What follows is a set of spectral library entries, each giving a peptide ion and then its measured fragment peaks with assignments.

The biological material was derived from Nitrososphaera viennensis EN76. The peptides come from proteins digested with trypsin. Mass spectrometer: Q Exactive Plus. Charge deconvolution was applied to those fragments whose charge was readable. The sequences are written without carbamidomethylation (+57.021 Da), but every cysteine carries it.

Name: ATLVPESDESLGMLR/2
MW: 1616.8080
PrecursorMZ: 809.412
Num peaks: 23
129.102 11
155.081 20 b2-H2O
173.092 38 b2
175.119 18 y1
185.165 42
199.108 29 int PE-CO
215.139 11 int TL
223.144 15
227.103 46 int PE
268.165 575 b3-H2O
286.176 170 b3
314.134 12 int PES
357.250 69 a4
385.245 44 b4
476.265 17 y4
676.381 24 y6
805.425 46 y7
920.451 16 y8
1007.484 91 y9
1136.522 34 y10
1215.555 16
1233.579 999 y11
1332.648 27 y12
Match confidence: very strong, 99%

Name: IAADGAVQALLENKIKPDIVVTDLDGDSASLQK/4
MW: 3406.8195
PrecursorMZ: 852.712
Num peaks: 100
240.134 28
242.150 30 int LQ
244.093 119 int EN
256.164 218 b3
258.108 54 int AAD
258.144 139 y2-NH3
275.171 132 y2
297.118 24
299.171 65 int AVQ
313.187 22 int QAL
315.130 193 int AADG
326.170 118 int PDI
341.181 26 int KPD
343.162 64 int DGAV
353.217 25
371.192 84 b4
386.164 124
388.255 98 y3
399.216 41
410.203 26 b5-H2O
414.198 103
425.238 87 int PDIV
428.212 20 b5
475.289 265 y4
485.230 111
499.250 77 b6
524.307 64 int PDIVV
542.255 90
546.320 86 y5
553.333 63
598.322 62 b7
613.292 106
633.357 328 y6
652.402 64
655.338 33
684.329 36
726.376 163 b8
740.383 56
748.381 107 y7
749.372 70
750.357 27
782.473 49
797.415 142 b9
805.405 823 y8
832.459 27
839.457 25
889.505 22
903.408 34 y9-NH3
908.559 23
910.503 124 b10
920.432 999 y9
938.531 66
951.503 25
968.513 21
981.556 26
1007.625 42
1013.555 21
1024.571 23
1033.517 424 y10
1037.600 73
1038.617 21
1072.086 19
1082.557 64
1099.259 27
1136.680 84
1137.667 74
1148.543 400 y11
1150.683 117
1210.159 20
1210.651 83
1231.582 29 y12-H2O
1249.576 737 y12
1250.186 38
1263.780 32
1306.203 42 y24(2+)
1323.736 77
1334.797 75
1341.727 44 y25(2+)
1348.660 206 y13
1362.843 41
1363.822 54
1394.759 57 b14
1397.743 38
1433.867 59
1447.723 115 y14
1451.817 79
1462.849 37
1463.887 47
1465.829 24
1560.817 23 y15
1561.907 63
1562.939 21
1772.894 233 y17
1877.072 66
2191.209 176
2262.221 42
2375.319 136 b23
2385.240 38 y22
2809.517 102
3222.712 61
Match confidence: very strong, 99%

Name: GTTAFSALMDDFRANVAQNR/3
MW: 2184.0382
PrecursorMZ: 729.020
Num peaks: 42
159.076 26 b2
167.939 22
173.093 30 int TA
175.119 61 y1
185.092 23
186.124 143 int NV-CO
196.107 33
214.118 237 int NV
219.113 36 int AF
224.103 242
242.113 409 b3-H2O
267.145 83
285.156 39 int ANV
286.416 22
288.136 43
295.141 61
313.150 260 b4-H2O
327.203 58
331.162 96 b4
334.755 22
415.197 21
432.221 22
442.210 43
450.235 32
640.253 27
772.404 26 y7
775.382 177 y13(2+)
775.874 113
810.902 172 y14(2+)
854.767 29
930.485 29
953.473 23
963.474 135 y17(2+)
1014.508 31
1014.985 29
1075.575 446 y9
1183.636 35
1190.599 83 y10
1436.671 195 y12
1650.940 28
1707.819 999 y15
1854.888 978 y16
Match confidence: very strong, 99%